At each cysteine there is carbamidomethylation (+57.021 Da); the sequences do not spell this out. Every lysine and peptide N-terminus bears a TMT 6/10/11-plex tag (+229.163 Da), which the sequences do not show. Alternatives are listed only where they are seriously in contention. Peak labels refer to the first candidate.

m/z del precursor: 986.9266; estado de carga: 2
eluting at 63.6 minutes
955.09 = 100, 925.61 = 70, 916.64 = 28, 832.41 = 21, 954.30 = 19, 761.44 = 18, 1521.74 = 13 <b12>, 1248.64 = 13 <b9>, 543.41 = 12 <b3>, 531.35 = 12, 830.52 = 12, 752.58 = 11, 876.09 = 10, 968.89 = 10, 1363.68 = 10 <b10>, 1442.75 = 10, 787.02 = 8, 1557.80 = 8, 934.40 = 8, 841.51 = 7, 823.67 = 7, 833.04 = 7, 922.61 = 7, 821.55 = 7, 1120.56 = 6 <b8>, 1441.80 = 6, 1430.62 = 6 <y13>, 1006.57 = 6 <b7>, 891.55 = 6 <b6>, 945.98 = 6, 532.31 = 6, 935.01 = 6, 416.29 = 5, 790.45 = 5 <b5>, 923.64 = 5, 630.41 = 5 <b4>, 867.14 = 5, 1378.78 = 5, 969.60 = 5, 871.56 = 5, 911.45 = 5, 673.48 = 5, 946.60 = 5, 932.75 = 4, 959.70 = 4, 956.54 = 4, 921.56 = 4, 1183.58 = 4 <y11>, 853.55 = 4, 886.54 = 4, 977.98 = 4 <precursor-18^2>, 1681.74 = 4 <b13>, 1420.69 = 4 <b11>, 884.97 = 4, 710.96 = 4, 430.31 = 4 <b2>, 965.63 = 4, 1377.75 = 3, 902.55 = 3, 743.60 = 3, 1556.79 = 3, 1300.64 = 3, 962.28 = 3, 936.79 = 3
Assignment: AEISCTDNQDGTCSVS
Confidence: 0.90
Modifications: only the fixed ones
Error: +1.7 ppm
Explained intensity: 17%
Cleavages seen: 12 of 15
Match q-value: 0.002
Protein match: Filamin-A (Flna, Q8BTM8)
Protein positions: 1908-1923
Protein's organism: Mus musculus
Cleavage: one end was not made by the enzyme
Order taken from the database: A1-E2, S14-S16

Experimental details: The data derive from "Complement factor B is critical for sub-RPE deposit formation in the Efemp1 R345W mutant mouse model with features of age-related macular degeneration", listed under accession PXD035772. Organism(s): Mus musculus. Digestion: trypsin. Acquisition details: instrument Orbitrap Fusion Lumos, fragmentation CID. MS2 resolution: low (0.5 m/z tolerance).